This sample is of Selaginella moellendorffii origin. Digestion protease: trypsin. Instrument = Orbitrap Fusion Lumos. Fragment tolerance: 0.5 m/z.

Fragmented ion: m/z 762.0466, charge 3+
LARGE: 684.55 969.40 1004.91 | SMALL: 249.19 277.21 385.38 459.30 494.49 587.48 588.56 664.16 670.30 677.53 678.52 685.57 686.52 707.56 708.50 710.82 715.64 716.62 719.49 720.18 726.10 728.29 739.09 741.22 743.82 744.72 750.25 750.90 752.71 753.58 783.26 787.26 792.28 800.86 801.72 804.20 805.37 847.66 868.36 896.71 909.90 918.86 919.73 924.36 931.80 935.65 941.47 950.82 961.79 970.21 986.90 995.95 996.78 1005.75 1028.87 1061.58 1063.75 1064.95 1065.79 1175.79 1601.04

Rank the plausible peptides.
YLATTKPGVSSNW(diox)YPSDPLR
P(correct): 0.85

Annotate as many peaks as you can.
y3 = 385.38, y5 = 587.48, y6 = 684.55, y7 = 847.66, y8 = 1065.79, y11^2+ = 677.53, y14^2+ = 804.20, y15^2+ = 868.36, y16^2+ = 918.86, y17^2+ = 969.40, y18^2+ = 1004.91, b2 = 277.21, b6 = 678.52, b9 = 931.80, b13^2+ = 719.49, b14 = 1601.04, b17^2+ = 950.82, b14-H2O^2+ = 792.28, y18-H2O^2+ or y18-NH3^2+ = 995.95, y6 M+1 = 685.57

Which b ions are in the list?
b2, b6, b9, b13, b14 and b17.

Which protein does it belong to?
Uncharacterized protein (SELMODRAFT_270213, D8QN88), residues 73 to 92 (shared; other genes: 1).

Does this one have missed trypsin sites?
None present.

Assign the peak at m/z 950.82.
Assignment for m/z 950.82: b17^2+, i.e. the first 17 residues (YLATTKPGVSSNWYPSD), charge 2+.